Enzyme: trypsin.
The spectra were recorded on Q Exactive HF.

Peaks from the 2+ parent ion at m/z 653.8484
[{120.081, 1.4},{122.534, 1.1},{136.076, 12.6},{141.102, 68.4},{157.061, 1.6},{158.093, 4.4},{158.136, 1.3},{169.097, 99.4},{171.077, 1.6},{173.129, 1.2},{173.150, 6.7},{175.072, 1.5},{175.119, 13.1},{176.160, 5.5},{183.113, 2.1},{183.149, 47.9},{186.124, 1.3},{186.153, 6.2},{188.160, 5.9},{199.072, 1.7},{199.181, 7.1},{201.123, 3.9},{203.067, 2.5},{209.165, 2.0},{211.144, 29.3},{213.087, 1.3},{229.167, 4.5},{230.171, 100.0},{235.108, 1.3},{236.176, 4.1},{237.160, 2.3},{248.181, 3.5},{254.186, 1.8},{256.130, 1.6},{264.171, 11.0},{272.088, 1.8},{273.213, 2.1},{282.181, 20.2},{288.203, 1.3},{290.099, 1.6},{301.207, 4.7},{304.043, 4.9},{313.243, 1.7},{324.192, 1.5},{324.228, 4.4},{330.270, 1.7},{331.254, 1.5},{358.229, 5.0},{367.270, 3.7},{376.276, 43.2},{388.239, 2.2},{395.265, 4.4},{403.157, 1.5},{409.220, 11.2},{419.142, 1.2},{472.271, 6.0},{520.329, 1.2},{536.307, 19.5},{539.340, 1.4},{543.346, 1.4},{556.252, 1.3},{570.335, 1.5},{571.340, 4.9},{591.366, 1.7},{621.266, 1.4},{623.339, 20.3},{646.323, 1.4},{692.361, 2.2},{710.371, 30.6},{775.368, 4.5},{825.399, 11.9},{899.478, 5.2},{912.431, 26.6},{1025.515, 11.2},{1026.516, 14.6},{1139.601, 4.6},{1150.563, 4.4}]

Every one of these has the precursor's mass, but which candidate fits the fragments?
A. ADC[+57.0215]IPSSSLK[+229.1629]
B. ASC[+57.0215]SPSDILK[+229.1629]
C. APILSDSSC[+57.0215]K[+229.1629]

APILSDSSC[+57.0215]K[+229.1629], candidate C.

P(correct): 0.99
Fragment assignments:
141.102  a2
157.061  int(SS-H2O)
169.097  b2
173.129  int(LS-CO)
175.072  int(SS)
183.113  int(LS-H2O)
183.149  int(PI-CO)
201.123  int(LS)
203.067  int(SD)
211.144  int(PI)
230.171  intact tag
254.186  a3
264.171  b3-H2O
272.088  int(SDS-H2O)
282.181  b3
290.099  int(SDS)
324.228  int(PIL)
367.270  a4
376.276  y1
395.265  b4
536.307  y2
623.339  y3
692.361  y4-H2O
710.371  y4
825.399  y5
912.431  y6
1025.515  y7